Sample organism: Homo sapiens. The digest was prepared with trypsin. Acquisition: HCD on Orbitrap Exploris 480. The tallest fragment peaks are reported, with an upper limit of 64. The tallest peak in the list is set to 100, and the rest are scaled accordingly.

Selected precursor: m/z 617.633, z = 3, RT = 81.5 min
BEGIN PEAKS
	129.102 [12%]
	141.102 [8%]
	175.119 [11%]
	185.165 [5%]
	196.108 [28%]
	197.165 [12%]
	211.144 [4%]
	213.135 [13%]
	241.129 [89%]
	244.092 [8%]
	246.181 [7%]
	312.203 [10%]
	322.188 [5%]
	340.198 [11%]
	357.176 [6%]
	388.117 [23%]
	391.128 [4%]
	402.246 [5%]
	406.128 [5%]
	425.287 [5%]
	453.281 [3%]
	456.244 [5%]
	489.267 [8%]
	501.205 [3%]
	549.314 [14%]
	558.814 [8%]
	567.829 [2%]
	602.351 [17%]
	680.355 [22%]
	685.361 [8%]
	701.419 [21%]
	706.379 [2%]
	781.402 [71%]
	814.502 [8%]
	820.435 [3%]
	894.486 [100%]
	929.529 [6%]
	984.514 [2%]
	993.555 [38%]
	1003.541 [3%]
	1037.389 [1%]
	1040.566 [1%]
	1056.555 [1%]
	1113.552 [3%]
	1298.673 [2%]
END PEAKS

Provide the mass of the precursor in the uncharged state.
1849.877 Da, i.e. (m/z − 1.00728) × 3.

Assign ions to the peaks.
* 246.181 = y2
* 489.267 = y4
* 602.351 = y5
* 701.419 = y6
* 814.502 = y7
* 929.529 = y8
* 406.128 = b3
* 1037.389 = b8
* 129.102 = y1-H2O
* 1040.566 = y9-NH3
* 388.117 = b3-H2O
* 501.205 = b4-H2O

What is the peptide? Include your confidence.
{"EEM[Oxidation]LQM[Oxidation]QDIVLNEVK": "confident"}

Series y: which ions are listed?
y2, y4, y5, y6, y7 and y8.

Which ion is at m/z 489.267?
The ion observed at m/z 489.267 is y4. It represents the last 4 residues (NEVK), charge 1+.

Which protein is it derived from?
DNA polymerase beta (POLB, P06746), residues 153 to 167.

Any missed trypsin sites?
Count: 0.